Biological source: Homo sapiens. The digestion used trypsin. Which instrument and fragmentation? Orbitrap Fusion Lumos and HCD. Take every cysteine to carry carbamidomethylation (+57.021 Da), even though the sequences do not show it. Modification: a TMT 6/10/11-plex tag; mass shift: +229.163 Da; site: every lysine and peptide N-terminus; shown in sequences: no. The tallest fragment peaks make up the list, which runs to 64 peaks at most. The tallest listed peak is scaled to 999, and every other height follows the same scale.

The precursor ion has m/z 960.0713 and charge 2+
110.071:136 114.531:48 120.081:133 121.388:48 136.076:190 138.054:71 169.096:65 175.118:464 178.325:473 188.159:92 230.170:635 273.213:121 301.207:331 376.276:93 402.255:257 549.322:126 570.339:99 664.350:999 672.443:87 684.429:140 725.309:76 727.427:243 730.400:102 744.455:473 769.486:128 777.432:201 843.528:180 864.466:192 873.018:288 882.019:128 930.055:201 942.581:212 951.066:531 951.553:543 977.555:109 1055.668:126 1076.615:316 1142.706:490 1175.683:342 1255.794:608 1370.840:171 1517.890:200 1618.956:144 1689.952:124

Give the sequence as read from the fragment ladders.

The neutral mass calculated from the precursor m/z 960.0713 and charge 2+ is 1918.128 Da.

In the y series, reading runs from the C-terminus and begins at water plus a proton (19.018):
y1 175.118: +156.100 = R
y? 744.455: +569.337 = a gap, left open
y? 843.528: +99.073 = V
y? 942.581: +99.053 = V
y? 1055.668: +113.087 = L/I
y? 1142.706: +87.038 = S
y? 1255.794: +113.088 = L/I
y? 1517.890: +262.096 = a gap that could be D + F, or M + M
y? 1618.956: +101.066 = T
From the last y ion to the intact peptide (MH+): 300.18 = A with the terminal +229.16

For the b series, read from the N-terminus and start from a proton (1.007):
b1 301.207: +300.200 = A with the terminal +229.16
b2 402.255: +101.048 = T
b3 549.322: +147.067 = F
b4 664.350: +115.028 = D
b5 777.432: +113.082 = L/I
b6 864.466: +87.034 = S
b7 977.555: +113.089 = L/I
b8 1076.615: +99.060 = V
b9 1175.683: +99.068 = V

From these steps alone: ATFDLSLVV[569.337 Da]R. Mass does not tell L from I, so L stands for either.

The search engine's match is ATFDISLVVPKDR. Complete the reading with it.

Gap 569.337 -> PK(+229.16)D (569.338)
Total: 1918.129 Da calculated, 1918.128 Da from the precursor.

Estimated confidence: firm, 99%
Peak assignments: 175.118: y1 +R, 744.455: y4 +PKD, 843.528: y5 +V, 942.581: y6 +V, 1055.668: y7 +L, 1142.706: y8 +S, 1255.794: y9 +I, 1517.890: y11 +FD, 1618.956: y12 +T, 301.207: b1 +A, 402.255: b2 +T, 549.322: b3 +F, 664.350: b4 +D, 777.432: b5 +I, 864.466: b6 +S, 977.555: b7 +L, 1076.615: b8 +V, 1175.683: b9 +V, 873.018: b12++ +PKD, 727.427: y4-NH3, 273.213: a1, 951.066: parent-H2O++, 951.553: parent-NH3++, 120.081: immonium F, 230.170: intact tag